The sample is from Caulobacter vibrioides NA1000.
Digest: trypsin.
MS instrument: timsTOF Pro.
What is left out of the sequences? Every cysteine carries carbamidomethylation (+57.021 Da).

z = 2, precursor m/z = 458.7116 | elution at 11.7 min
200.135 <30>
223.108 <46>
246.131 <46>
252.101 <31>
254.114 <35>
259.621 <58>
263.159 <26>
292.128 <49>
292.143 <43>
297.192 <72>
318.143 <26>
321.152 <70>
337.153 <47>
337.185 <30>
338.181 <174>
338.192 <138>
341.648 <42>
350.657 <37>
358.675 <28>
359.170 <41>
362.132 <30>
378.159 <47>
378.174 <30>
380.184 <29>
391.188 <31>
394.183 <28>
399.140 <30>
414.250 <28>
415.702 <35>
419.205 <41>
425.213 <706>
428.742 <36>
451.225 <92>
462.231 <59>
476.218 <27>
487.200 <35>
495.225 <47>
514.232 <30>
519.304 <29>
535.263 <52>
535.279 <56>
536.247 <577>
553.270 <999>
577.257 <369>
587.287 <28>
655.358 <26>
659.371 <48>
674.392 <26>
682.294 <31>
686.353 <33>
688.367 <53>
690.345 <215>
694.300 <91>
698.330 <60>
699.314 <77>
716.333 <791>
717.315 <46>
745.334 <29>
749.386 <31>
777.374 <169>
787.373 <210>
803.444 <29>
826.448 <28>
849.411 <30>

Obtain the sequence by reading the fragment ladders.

The precursor at m/z 458.7116 with charge 2+ has a neutral mass of 915.409 Da.

y ladder (C-terminus first), start = water + proton (19.018):
y2 338.181: +319.163 = a gap consistent with R + Y
y3 425.213: +87.032 = S
y4 553.270: +128.057 = Q
y5 716.333: +163.063 = Y
y6 787.373: +71.040 = A
Beyond the last y ion, up to the whole peptide (MH+): 129.04 = E

Together the steps give EAYQS(319.163 Da), with each open stretch written as its mass.

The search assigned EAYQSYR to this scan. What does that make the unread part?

319.163: YR, 319.164 by calculation
The peptide's calculated mass is 915.409 Da.

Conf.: 99%
Peak labels:
ion	m/z
y2 +YR	338.18
y3 +S	425.21
y4 +Q	553.27
y5 +Y	716.33
y6 +A	787.37
y2-NH3	321.15
y4-H2O	535.26
y4-NH3	536.25
y5-H2O	698.33
y5-NH3	699.31
internal-YQ	292.13